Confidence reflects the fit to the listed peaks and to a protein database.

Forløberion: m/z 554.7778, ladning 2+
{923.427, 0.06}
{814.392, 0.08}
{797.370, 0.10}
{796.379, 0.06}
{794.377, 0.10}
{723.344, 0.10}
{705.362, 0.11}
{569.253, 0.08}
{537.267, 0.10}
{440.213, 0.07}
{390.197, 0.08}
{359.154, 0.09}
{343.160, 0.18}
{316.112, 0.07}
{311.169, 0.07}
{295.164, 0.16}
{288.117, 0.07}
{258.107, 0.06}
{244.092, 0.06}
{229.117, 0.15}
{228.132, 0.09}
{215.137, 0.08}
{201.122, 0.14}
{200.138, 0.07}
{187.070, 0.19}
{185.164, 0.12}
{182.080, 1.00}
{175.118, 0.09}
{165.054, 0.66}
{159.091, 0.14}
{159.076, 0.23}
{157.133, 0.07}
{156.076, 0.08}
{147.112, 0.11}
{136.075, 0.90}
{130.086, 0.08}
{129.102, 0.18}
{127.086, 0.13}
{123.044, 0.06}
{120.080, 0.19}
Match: VENLTEGAIY [0.75]
Precursor neutral mass: 1107.541 Da
Matched peaks:
136.075 Y immonium
159.076 int. EG-28
182.080 y_1
187.070 int. EG
200.138 int. NL-28
201.122 a_2
215.137 int. LT
228.132 int. NL
229.117 b_2
244.092 int. EN
258.107 int. EGA
288.117 int. TEG
295.164 y_2
343.160 b_3
359.154 int. TEGA
796.379 b_8-18
797.370 b_8-17
814.392 b_8

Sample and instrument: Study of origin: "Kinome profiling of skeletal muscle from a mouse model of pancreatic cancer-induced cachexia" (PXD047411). Organism(s): Mus musculus. Sample details: strain: C57BL/6J; material: quadriceps muscle; extract: multiplexed kinase inhibitor bead enrichment. Peptides were generated by digestion with trypsin. Measured on Q Exactive HF (HCD).